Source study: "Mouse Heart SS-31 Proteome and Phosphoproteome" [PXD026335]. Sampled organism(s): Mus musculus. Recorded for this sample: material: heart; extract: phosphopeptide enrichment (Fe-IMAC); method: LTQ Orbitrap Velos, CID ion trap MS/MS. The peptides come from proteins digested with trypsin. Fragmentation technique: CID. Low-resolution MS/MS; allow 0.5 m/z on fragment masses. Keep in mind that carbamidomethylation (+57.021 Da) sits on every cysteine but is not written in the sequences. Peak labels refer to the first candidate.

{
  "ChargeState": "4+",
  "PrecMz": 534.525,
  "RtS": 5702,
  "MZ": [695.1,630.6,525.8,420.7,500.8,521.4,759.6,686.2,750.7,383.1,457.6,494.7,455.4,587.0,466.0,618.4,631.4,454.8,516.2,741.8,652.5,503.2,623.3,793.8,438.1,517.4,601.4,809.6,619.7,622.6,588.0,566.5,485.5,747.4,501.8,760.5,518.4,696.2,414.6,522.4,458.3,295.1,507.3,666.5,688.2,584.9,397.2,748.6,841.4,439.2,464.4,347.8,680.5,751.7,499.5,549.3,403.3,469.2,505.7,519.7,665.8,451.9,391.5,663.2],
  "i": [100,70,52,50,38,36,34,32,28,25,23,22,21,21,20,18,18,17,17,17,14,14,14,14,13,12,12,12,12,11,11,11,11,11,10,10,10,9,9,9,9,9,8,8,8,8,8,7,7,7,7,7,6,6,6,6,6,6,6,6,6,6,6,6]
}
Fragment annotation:
680.5,y5
466.0,y7++
587.0,y9++
630.6,y10++
420.7,y10+++
695.1,y11++
759.6,y12++
455.4,b4
618.4,b5
747.4,b6
601.4,b5-NH3
ID: [+27.9949]-LKNAYEESLEHLETFKR
Conf.: leaning
Other contenders: -
Neutral mass: 2134.071 Da